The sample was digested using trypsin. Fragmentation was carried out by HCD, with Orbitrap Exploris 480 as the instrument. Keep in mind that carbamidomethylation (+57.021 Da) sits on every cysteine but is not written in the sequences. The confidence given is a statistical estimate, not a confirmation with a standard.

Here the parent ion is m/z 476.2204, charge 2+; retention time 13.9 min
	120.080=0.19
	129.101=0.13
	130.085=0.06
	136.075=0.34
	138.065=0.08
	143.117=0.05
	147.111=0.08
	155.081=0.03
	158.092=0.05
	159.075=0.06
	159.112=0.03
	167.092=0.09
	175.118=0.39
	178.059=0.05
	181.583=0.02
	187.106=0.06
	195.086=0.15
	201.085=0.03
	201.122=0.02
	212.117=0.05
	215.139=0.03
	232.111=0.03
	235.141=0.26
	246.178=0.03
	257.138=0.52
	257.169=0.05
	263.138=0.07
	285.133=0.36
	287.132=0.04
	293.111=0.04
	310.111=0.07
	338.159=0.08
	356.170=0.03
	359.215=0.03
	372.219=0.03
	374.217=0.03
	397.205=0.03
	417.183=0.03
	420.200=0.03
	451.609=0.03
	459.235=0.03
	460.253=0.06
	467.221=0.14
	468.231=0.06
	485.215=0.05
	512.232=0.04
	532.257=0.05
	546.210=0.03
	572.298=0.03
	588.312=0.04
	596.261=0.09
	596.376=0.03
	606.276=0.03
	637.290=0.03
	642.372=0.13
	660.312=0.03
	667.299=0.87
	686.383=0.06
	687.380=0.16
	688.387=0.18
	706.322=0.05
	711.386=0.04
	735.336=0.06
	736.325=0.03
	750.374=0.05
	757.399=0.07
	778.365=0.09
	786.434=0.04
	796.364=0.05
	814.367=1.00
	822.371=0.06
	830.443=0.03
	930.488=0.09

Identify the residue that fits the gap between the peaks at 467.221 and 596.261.
gap=129.040; residue=glutamate (E); residue mass=129.043

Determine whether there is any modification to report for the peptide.
None.

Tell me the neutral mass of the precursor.
Result 950.426 Da; calc: (m/z − 1.00728) × 2.

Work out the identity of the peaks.
immonium F (120.080) | immonium Y (136.075) | y(1)-NH3 (158.092) | y(1) (175.118) | internal AE (201.085) | a(2) (257.138) | b(2) (285.133) | y(2)-NH3 (287.132) | internal EY (293.111) | b(3)-H2O (338.159) | b(3) (356.170) | y(3) (467.221) | b(4) (485.215) | y(4) (596.261) | y(5) (667.299) | y(6)-H2O (796.364) | y(6) (814.367)

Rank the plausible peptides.
HFAEYER - 99%